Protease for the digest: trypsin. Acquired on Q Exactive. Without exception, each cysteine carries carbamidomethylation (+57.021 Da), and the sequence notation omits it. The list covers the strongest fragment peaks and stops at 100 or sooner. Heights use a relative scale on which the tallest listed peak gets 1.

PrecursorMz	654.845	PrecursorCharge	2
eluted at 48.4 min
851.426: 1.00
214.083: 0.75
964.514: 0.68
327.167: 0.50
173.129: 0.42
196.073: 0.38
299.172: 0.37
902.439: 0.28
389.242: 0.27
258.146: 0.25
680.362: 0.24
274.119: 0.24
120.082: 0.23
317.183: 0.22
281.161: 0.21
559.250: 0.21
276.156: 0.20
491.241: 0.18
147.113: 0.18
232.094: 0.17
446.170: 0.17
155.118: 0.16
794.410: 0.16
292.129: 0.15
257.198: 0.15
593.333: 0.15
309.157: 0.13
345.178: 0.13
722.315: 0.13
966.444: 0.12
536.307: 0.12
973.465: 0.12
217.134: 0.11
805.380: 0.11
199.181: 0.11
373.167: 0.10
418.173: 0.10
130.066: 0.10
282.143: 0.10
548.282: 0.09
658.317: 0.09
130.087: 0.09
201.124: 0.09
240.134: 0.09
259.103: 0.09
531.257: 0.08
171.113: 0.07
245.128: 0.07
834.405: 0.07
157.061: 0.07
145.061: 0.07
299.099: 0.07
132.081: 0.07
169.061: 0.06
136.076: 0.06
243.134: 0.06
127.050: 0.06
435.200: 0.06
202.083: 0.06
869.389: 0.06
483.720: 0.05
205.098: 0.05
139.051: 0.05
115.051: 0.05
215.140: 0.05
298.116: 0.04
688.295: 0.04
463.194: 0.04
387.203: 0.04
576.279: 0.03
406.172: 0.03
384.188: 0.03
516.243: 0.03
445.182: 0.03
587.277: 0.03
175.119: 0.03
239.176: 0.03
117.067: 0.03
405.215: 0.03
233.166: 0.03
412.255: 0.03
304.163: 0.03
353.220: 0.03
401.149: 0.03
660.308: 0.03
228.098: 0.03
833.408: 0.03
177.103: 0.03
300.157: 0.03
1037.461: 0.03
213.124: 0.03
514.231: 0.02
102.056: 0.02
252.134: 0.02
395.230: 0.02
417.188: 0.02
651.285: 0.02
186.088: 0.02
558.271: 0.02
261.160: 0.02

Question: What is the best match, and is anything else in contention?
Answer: GSSIIGNSGFLEK - very high

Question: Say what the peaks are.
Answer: 102.056 [Imm-E]; 117.067 [a2]; 120.082 [Imm-F]; 127.050 [b2-H2O]; 130.087 [y1-NH3]; 145.061 [b2]; 147.113 [y1]; 171.113 [internal-IG]; 173.129 [internal-SI-CO]; 177.103 [internal-GF-CO]; 201.124 [internal-SI]; 202.083 [internal-NS]; 205.098 [internal-GF]; 214.083 [b3-H2O]; 215.140 [internal-LE-CO]; 232.094 [b3]; 233.166 [internal-FL-CO]; 243.134 [internal-LE]; 258.146 [y2-H2O]; 259.103 [internal-GNS]; 261.160 [internal-FL]; 274.119 [internal-SGF-H2O]; 276.156 [y2]; 292.129 [internal-SGF]; 317.183 [a4]; 327.167 [b4-H2O]; 345.178 [b4]; 389.242 [y3]; 405.215 [internal-SGFL]; 406.172 [internal-NSGF]; 536.307 [y4]; 593.333 [y5]; 680.362 [y6]; 794.410 [y7]; 833.408 [y8-H2O]; 834.405 [y8-NH3]; 851.426 [y8]; 902.439 [b10-H2O]; 964.514 [y9]

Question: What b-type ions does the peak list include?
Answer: b2, b3 and b4.

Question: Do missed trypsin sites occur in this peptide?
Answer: There are none.

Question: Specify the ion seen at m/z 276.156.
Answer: m/z 276.156 is due to y2, that is, the last 2 residues (EK), charge 1+.